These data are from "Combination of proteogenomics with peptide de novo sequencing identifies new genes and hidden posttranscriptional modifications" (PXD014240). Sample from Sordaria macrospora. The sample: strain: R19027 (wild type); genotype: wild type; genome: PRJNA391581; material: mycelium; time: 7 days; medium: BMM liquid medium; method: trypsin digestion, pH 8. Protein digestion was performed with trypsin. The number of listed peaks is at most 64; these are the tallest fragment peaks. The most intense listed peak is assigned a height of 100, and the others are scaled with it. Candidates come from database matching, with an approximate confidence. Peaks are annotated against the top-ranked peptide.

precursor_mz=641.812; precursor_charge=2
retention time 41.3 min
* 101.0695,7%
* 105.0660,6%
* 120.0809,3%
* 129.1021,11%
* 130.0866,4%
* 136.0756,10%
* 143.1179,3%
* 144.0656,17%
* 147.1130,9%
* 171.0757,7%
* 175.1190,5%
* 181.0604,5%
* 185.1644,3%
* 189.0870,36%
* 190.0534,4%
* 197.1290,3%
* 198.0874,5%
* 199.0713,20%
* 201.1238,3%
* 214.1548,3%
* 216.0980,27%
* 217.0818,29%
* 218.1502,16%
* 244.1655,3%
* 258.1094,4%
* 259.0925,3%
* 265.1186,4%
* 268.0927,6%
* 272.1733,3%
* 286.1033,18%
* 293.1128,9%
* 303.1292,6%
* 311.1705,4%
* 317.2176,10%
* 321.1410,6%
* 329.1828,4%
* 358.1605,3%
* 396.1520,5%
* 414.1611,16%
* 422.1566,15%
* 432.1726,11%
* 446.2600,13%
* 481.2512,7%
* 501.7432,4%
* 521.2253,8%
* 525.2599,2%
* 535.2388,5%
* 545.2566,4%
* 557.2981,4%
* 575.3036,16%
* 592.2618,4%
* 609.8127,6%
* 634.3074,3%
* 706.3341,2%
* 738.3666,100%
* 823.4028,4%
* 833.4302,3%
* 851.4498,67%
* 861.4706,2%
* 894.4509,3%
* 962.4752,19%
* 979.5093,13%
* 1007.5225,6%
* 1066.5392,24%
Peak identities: [(147.1130, "y1 +K"), (218.1502, "y2 +A"), (317.2176, "y3 +V"), (446.2600, "y4 +E"), (575.3036, "y5 +E"), (738.3666, "y6 +Y"), (851.4498, "y7 +I"), (979.5093, "y8 +Q"), (1066.5392, "y9 +S"), (217.0818, "b2 +DT"), (432.1726, "b4 +SQ"), (545.2566, "b5 +I"), (129.1021, "y1-18"), (130.0866, "y1-17"), (201.1238, "y2-17"), (557.2981, "y5-18"), (962.4752, "y8-17"), (481.2512, "y8-18^2"), (525.2599, "y9-17^2"), (199.0713, "b2-18"), (286.1033, "b3-18"), (414.1611, "b4-18"), (189.0870, "a2"), (198.0874, "internal SQ-18"), (216.0980, "internal SQ"), (259.0925, "internal EE"), (265.1186, "internal YE-28"), (293.1128, "internal YE"), (311.1705, "internal SQI-18"), (329.1828, "internal SQI"), (358.1605, "internal EEV"), (422.1566, "internal YEE"), (521.2253, "internal YEEV"), (535.2388, "internal IYEE"), (101.0695, "Q immonium"), (136.0756, "Y immonium")]
Top hit: DTSQIYEEVAK
Certainty: 99%
Formula: C55H87N13O22
Cleavages seen: 9 of 10
Protein: Arsenite methyltransferase (SMACR_03334, A0A8S8ZKX0)
Protein positions: 5-15
Taxon: Sordaria macrospora
Order taken from the database: D1-T2